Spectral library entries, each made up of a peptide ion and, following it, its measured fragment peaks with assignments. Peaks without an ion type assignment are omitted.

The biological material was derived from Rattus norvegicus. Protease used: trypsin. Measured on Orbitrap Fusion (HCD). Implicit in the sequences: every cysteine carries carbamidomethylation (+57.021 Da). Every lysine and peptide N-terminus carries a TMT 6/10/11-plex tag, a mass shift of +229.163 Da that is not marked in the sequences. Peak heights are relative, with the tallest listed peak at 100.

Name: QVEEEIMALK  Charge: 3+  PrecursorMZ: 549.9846
(175.09, 4) int(MA-CO)
(203.08, 2) int(MA)
(230.17, 23) whole tag
(231.10, 2) int(EE-CO)
(241.08, 6) int(EE-H2O)
(259.09, 5) int(EE)
(330.23, 3) a1
(358.23, 16) b1
(376.28, 57) y1
(429.30, 3) a2
(457.30, 20) b2
(489.36, 49) y2
(558.35, 2) a3
(560.40, 48) y3
(586.34, 26) b3
(687.39, 6) a4
(691.44, 25) y4
(697.37, 1) b4-H2O
(715.38, 41) b4
(804.52, 3) y5
(816.43, 21) a5
(826.41, 2) b5-H2O
(844.43, 100) b5
(929.51, 6) a6
(939.50, 2) b6-H2O
(957.51, 28) b6
(1088.55, 3) b7
(1159.59, 1) b8
Match confidence: 99%

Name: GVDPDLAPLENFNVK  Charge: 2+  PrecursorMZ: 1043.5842
(120.08, 9) imm F
(141.10, 2) int(AP-CO)
(169.10, 2) int(AP)
(183.15, 10) int(PL-CO)
(211.14, 7) int(PL)
(213.09, 9) int(DP)
(230.17, 91) whole tag
(259.20, 7) a1
(262.12, 4) int(NF)
(287.19, 23) b1
(326.17, 5) int(PDL)
(328.11, 5) int(DPD)
(340.19, 10) int(PLE)
(357.18, 2) int(LEN)
(358.27, 24) a2
(376.28, 32) y1
(386.26, 20) b2
(391.16, 2) int(ENF)
(397.21, 4) int(PDLA)
(411.22, 2) int(APLE)
(454.23, 6) int(PLEN)
(475.34, 13) y2
(501.29, 100) b3
(589.39, 10) y3
(601.30, 4) int(PLENF)
(713.37, 47) b5
(715.34, 3) int(PLENFN)
(736.46, 5) y4
(798.46, 5) a6
(826.45, 12) b6
(850.49, 3) y5
(869.49, 5) a7
(897.49, 16) b7
(1189.68, 5) y8
Match confidence: 99%

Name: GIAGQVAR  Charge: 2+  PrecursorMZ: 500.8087
(157.11, 6) y1-H2O
(158.09, 38) y1-NH3
(175.12, 100) y1
(229.13, 16) y2-NH3
(230.17, 82) whole tag
(246.16, 9) y2
(257.12, 7) int(AGQ)
(285.16, 6) int(GQV)
(287.19, 20) b1
(328.20, 8) y3-NH3
(372.28, 12) a2
(400.28, 26) b2
(471.31, 34) b3
(491.80, 7) precursor-H2O^2
(492.29, 5) precursor-NH3^2
(528.33, 39) b4
(530.31, 8) y5
(601.34, 21) y6
(628.40, 25) a5
(656.39, 91) b5
(714.42, 11) y7
(727.47, 6) a6
(755.46, 21) b6
(826.50, 7) b7
Match confidence: 99%

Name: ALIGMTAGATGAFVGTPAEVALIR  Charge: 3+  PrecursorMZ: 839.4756
(120.08, 63) imm F
(155.08, 7) int(TA-H2O)
(158.09, 11) y1-NH3
(159.08, 12) int(TG)
(169.10, 7) int(PA)
(173.09, 9) int(TA)
(175.12, 38) y1
(212.10, 25) int(TAG-H2O)
(230.11, 27) int(TAG)
(230.17, 80) whole tag
(273.21, 7) a1
(288.20, 12) y2
(298.14, 35) int(PAE)
(301.21, 21) b1
(386.30, 6) a2
(397.21, 17) int(PAEV)
(414.29, 47) b2
(468.25, 16) int(PAEVA)
(472.33, 16) y4
(527.38, 63) b3
(571.39, 25) y5
(581.33, 13) int(PAEVAL)
(584.40, 67) b4
(687.45, 15) a5
(700.44, 11) y6
(715.44, 76) b5
(771.47, 10) y7
(788.49, 9) a6
(798.48, 45) b6-H2O
(816.49, 53) b6
(868.53, 76) y8
(887.52, 21) b7
(944.55, 60) b8
(969.57, 17) y9
(1008.59, 27) y10-H2O
(1015.58, 20) b9
(1026.60, 100) y10
(1125.67, 38) y11
(1173.65, 10) b11
(1244.69, 8) b12
(1272.74, 23) y12
(1400.79, 10) y14
Match confidence: 99%

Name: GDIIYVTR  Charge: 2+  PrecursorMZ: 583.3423
(136.08, 67) imm Y
(158.09, 20) y1-NH3
(173.13, 6) int(VT-CO)
(175.12, 65) y1
(199.18, 6) int(II-CO)
(201.12, 8) int(VT)
(227.18, 5) int(II)
(230.17, 71) whole tag
(259.14, 21) y2-NH3
(276.17, 9) y2
(287.19, 8) b1
(358.21, 5) y3-NH3
(375.24, 6) y3
(390.24, 4) int(IIY)
(402.22, 70) b2
(487.31, 11) a3
(515.30, 72) b3
(521.27, 4) y4-NH3
(538.30, 8) y4
(574.34, 6) precursor-H2O^2
(600.39, 12) a4
(628.39, 100) b4
(651.38, 7) y5
(763.45, 18) a5
(764.47, 40) y6
(791.45, 57) b5
(879.49, 6) y7
(890.52, 9) b6
Match confidence: 99%

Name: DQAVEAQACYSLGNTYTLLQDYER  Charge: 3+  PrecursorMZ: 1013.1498
(133.04, 7) imm C(cam)
(136.08, 57) imm Y
(158.09, 11) y1-NH3
(173.13, 7) int(SL-CO)
(175.12, 46) y1
(198.09, 6) int(NT-H2O)
(200.10, 11) int(QA)
(201.12, 8) int(SL)
(216.10, 6) int(NT)
(229.12, 7) int(VE)
(230.17, 48) whole tag
(232.08, 8) int(AC)
(251.10, 9) int(YS)
(265.12, 10) int(TY)
(287.13, 8) y2-NH3
(293.11, 8) int(YE)
(329.15, 6) int(EAQ)
(345.20, 26) b1
(445.26, 17) a2
(450.20, 8) y3-NH3
(460.23, 22) y7-NH3^2
(467.23, 43) y3
(473.26, 27) b2
(516.30, 17) a3
(544.29, 81) b3
(582.25, 12) y4
(615.37, 12) a4
(643.36, 76) b4
(710.31, 13) y5
(744.41, 15) a5
(772.40, 100) b5
(823.40, 14) y6
(843.44, 54) b6
(936.48, 10) y7
(943.50, 7) a7
(971.50, 40) b7
(1020.51, 22) y8-NH3
(1024.52, 6) b8-H2O
(1037.53, 10) y8
(1042.54, 26) b8
(1174.57, 8) a9
(1200.59, 14) y9
(1202.57, 11) b9
(1454.69, 7) y12-H2O
(1472.70, 11) y12
Match confidence: 99%